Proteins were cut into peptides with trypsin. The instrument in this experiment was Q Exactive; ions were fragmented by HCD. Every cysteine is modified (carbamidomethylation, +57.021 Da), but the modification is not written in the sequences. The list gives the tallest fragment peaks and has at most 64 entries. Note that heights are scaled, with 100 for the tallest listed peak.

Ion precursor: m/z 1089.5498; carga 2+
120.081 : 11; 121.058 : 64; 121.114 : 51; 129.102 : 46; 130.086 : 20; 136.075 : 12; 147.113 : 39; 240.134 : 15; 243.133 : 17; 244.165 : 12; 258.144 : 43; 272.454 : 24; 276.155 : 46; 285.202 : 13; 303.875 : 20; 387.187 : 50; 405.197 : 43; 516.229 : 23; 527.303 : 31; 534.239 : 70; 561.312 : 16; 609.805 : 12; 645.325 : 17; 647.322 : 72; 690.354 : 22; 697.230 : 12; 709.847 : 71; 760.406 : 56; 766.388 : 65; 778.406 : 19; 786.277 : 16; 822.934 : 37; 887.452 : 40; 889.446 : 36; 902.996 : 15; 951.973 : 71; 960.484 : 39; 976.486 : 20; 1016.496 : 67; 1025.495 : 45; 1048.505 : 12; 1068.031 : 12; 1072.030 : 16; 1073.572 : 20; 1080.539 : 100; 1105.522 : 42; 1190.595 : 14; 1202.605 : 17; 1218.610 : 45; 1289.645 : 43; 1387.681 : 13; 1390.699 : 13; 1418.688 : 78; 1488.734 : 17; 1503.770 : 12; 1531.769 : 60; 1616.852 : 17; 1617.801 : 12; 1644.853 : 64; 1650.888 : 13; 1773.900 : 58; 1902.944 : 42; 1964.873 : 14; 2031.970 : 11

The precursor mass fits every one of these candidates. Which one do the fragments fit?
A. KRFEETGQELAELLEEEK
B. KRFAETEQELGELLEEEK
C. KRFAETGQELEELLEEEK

Result: A, KRFEETGQELAELLEEEK.

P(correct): 0.99
Interpreted peaks: 147.11 y_1 | 276.16 y_2 | 405.20 y_3 | 534.24 y_4 | 647.32 y_5 | 760.41 y_6 | 889.45 y_7 | 960.48 y_8 | 1073.57 y_9 | 1202.61 y_10 | 1387.68 y_12 | 1488.73 y_13 | 1025.50 y_17(2+) | 285.20 b_2 | 561.31 b_4 | 690.35 b_5 | 976.49 b_8 | 1105.52 b_9 | 1218.61 b_10 | 609.81 b_10(2+) | 1289.65 b_11 | 645.33 b_11(2+) | 1418.69 b_12 | 709.85 b_12(2+) | 1531.77 b_13 | 766.39 b_13(2+) | 1644.85 b_14 | 822.93 b_14(2+) | 1773.90 b_15 | 887.45 b_15(2+) | 1902.94 b_16 | 951.97 b_16(2+) | 2031.97 b_17 | 1016.50 b_17(2+) | 129.10 y_1-H2O | 130.09 y_1-NH3 | 258.14 y_2-H2O | 387.19 y_3-H2O | 516.23 y_4-H2O | 1390.70 a_12 | 1503.77 a_13 | 1616.85 a_14 | 1080.54 precursor-H2O(2+) | 243.13 internal EL | 120.08 imm(F)